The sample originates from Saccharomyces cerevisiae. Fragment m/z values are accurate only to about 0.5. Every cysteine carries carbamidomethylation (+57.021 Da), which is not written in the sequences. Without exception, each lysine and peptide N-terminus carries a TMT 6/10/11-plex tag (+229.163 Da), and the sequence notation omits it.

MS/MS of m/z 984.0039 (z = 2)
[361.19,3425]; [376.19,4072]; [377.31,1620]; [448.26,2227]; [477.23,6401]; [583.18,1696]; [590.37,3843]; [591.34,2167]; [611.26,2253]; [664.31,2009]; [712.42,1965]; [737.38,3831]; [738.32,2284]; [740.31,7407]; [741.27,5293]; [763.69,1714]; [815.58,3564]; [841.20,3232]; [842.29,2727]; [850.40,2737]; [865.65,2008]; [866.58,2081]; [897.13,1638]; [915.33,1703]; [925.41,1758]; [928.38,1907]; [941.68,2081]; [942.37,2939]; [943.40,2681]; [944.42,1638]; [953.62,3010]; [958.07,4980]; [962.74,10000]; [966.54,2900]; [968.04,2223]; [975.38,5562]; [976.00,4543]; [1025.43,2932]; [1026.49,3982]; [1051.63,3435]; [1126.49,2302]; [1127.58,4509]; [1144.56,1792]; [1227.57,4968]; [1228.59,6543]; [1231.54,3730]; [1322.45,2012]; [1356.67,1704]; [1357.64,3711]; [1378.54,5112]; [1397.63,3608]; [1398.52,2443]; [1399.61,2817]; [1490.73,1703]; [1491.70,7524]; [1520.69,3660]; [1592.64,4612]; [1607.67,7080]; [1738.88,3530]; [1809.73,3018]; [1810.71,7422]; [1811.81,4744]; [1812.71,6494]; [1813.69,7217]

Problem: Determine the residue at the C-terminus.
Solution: K, lysine.

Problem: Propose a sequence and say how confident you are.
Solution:
1) MSYETTCQFLTK: 0.99

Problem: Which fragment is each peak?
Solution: 361.19 is b1, 376.19 is y1, 448.26 is b2, 477.23 is y2, 583.18 is a3, 590.37 is y3, 611.26 is b3, 712.42 is a4, 737.38 is y4, 738.32 is y4 M+1, 740.31 is b4, 841.20 is b5, 865.65 is y5, 942.37 is b6, 975.38 is precursor-H2O++, 1025.43 is y6, 1126.49 is y7, 1227.57 is y8, 1356.67 is y9, 1490.73 is b10

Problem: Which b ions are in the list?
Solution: b1, b2, b3, b4, b5, b6 and b10.

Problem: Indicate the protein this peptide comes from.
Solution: DNA-directed RNA polymerase I subunit RPA190 (RPA190, P10964), residues 1613 to 1624.

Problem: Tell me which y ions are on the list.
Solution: y1, y2, y3, y4, y5, y6, y7, y8 and y9.